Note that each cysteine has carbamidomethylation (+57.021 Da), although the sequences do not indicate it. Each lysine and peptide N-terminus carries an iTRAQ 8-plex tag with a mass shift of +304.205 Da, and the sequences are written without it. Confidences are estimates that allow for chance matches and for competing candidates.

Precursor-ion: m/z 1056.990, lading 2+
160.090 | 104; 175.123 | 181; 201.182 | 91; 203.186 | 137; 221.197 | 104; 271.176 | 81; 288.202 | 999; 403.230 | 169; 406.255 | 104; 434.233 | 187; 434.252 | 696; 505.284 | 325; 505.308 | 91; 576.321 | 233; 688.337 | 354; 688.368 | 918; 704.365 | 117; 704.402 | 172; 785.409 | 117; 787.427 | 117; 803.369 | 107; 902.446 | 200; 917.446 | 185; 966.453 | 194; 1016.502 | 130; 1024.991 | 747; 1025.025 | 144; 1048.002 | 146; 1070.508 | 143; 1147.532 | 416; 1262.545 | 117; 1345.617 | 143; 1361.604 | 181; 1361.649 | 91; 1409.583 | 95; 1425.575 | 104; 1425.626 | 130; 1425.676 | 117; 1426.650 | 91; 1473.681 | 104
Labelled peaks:
y2 +LR: 288.202
y3 +D: 403.230
y6 +GVE: 688.368
y8 +ND: 917.446
y9 +V: 1016.502
y10 +M: 1147.532
y11 +D: 1262.545
y12 +M(ox): 1409.583
b1 +E: 434.252
b2 +A: 505.284
b3 +A: 576.321
b6 +QM(ox)D: 966.453
b10: 1425.626
y2-NH3: 271.176
b5-CH4SO: 787.427
b6-CH4SO: 902.446
a1: 406.255
precursor-CH4SO²⁺: 1024.991
precursor-H2O²⁺: 1048.002
Proposed sequence: EAAQM(ox)DMVNDGVEDLR (firm)
Molecular formula: C78[13C]7H141N24[15N]O33S2 | Monoisotopic mass: 2111.9770 Da | Intensity explained: 68% | Bonds covered: 11 of 15 | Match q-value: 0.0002 | Order not fixed by the main ion series: N9-D10, G11-E13, L15-R16

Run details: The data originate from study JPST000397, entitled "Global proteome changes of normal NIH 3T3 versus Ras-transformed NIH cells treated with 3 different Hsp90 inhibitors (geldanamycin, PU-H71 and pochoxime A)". Taxonomy: Mus musculus. Sample details: material: cultured fibroblast cells; time: 24 h treatment; medium: DMEM with 10% fetal bovine serum; mixed in run: normal NIH-3T3 and Ras-transformed NIH-3T3 cells treated with vehicle (DMSO), geldanamycin, PU-H71 or pochoxime A. The digestion used trypsin. Acquisition was done on TripleTOF 5600.